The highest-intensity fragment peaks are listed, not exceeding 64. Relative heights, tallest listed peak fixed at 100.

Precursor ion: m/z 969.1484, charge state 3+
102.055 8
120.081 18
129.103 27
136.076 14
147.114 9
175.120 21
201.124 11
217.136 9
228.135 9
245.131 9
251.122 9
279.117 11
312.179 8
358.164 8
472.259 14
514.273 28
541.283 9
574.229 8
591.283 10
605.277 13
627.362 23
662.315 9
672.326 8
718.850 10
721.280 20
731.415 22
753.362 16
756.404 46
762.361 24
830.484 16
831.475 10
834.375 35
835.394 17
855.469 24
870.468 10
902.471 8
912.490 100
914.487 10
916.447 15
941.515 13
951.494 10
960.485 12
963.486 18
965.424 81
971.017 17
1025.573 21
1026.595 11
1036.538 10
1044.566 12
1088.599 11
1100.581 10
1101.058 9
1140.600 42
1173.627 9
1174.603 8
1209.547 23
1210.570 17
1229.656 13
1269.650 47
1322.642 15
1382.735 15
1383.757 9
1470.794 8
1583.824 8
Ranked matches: {"SYADHFLMPFLNSLEDLGVEITTHR": "confident"}
Chemical formula: C131H197N33O40S | Error: +4.0 ppm | Bonds covered: 18 of 24 | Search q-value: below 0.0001 | Observed mass: 2904.423 Da | Order taken from the database: S1-H5, P9-F10
Fragment ions:
102.055  immonium E
120.081  immonium F
136.076  immonium Y
175.120  y1
201.124  int. SL
217.136  int. PF-CO
228.135  int. LN
245.131  int. PF
312.179  y2
358.164  int. LED
472.259  int. PFLN
514.273  y4
574.229  b5
605.277  b10++
627.362  y5
718.850  b12++
721.280  b6
753.362  b13-H2O++
756.404  y6
762.361  b13++
834.375  b7
855.469  y7
912.490  y8
963.486  prec-NH3+++
965.424  b8
971.017  y17++
1025.573  y9
1036.538  y18++
1140.600  y10
1209.547  b10
1269.650  y11
1322.642  b11
1382.735  y12
1583.824  y14

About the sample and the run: Species in the dataset: Nitratidesulfovibrio vulgaris str. Hildenborough and Methanococcus maripaludis S2. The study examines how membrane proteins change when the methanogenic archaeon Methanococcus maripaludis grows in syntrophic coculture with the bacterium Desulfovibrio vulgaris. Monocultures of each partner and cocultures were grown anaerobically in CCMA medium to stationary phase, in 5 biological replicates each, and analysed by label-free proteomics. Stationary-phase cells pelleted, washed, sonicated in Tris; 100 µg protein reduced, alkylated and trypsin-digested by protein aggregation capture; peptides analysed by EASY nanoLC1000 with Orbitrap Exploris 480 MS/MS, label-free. Conditions of this sample: treatment: monoculture; material: whole cells; medium: CCMA medium, anaerobic, 37 °C; time: stationary phase. Protein cleavage by trypsin. Instrument: Orbitrap Exploris 480 (fragmentation by HCD).